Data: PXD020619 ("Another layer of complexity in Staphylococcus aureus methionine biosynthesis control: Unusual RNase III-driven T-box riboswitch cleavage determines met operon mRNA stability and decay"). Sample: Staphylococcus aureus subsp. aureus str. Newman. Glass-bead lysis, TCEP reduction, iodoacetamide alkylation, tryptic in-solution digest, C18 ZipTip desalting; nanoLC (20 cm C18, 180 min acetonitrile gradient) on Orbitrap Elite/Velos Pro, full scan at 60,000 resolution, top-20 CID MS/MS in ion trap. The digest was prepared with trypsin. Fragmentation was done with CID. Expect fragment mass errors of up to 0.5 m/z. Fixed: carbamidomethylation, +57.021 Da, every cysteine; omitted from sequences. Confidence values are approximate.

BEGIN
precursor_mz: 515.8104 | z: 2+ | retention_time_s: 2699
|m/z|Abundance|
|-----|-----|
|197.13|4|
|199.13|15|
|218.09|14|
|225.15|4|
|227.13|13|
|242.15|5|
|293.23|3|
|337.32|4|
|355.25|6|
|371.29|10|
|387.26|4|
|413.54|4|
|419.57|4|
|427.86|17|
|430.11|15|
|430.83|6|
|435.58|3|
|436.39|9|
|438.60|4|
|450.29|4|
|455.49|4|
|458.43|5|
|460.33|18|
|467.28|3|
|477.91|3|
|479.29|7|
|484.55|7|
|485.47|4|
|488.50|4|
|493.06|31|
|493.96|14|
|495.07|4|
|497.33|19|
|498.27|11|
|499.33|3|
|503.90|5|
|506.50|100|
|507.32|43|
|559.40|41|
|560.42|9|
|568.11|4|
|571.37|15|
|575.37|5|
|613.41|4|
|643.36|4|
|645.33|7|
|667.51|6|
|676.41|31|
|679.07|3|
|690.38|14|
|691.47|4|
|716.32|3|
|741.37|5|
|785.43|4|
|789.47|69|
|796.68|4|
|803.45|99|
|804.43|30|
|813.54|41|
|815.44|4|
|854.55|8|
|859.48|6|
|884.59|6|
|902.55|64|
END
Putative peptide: KLITDIEAK 99%
Modified residues: none; Chemical formula: C46H83N11O15; Theoretical neutral mass: 1029.6070 Da; Mass error: -0.7 ppm; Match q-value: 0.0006; Species: Staphylococcus aureus; Observed mass: 1029.606 Da
Peaks accounted for: 218.09 -> y2; 460.33 -> y4; 575.37 -> y5; 676.41 -> y6; 789.47 -> y7; 902.55 -> y8; 242.15 -> b2; 355.25 -> b3; 571.37 -> b5; 813.54 -> b7; 225.15 -> b2-NH3; 337.32 -> b3-H2O; 667.51 -> b6-NH3; 506.50 -> precursor-H2O++